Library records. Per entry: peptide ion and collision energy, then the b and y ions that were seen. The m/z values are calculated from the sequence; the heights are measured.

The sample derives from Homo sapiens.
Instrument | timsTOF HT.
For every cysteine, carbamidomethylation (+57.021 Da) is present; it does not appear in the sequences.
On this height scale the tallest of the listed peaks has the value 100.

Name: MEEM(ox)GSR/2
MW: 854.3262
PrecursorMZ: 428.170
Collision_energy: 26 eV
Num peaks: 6
261.090 100 b2+
319.172 45 y3+
390.133 40 b3+
466.208 52 y4+
595.250 49 y5+
724.293 75 y6+

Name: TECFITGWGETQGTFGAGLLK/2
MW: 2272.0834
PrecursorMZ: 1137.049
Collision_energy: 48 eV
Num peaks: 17
260.197 100 y2+
391.128 57 b3+
430.302 28 y4+
501.340 36 y5+
538.197 82 b4+
558.361 39 y6+
651.281 52 b5+
752.328 53 b6+
863.499 46 y9+
995.429 50 b8+
1052.451 48 b9+
1092.605 25 y11+
1181.493 23 b10+
1221.647 46 y12+
1278.669 29 y13+
1521.770 25 y15+
1622.817 51 y16+

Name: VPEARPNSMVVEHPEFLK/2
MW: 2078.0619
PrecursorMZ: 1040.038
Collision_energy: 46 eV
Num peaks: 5
407.265 100 y3+
633.361 87 y5+
770.420 91 y6+
899.462 83 y7+
1446.716 68 b13+

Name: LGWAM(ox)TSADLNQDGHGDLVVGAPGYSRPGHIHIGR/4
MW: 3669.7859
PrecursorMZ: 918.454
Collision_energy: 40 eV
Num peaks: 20
357.192 41 b3+
428.229 43 b4+
482.283 75 y4+
575.265 52 b5+
675.363 69 y12++
676.312 54 b6+
723.889 77 y13++
759.408 94 y14++
834.381 73 b8+
837.453 90 y16++
886.501 39 y8+
886.987 72 y17++
893.378 100 b17++
943.529 48 y18++
949.408 94 b9+
999.455 64 b19++
1001.042 59 y19++
1062.492 39 b10+
1184.107 51 y23++
1305.158 51 y25++

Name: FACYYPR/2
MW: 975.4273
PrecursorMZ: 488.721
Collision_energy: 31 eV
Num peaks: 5
272.172 34 y2+
435.235 60 y3+
598.298 41 y4+
758.329 100 y5+
829.366 53 y6+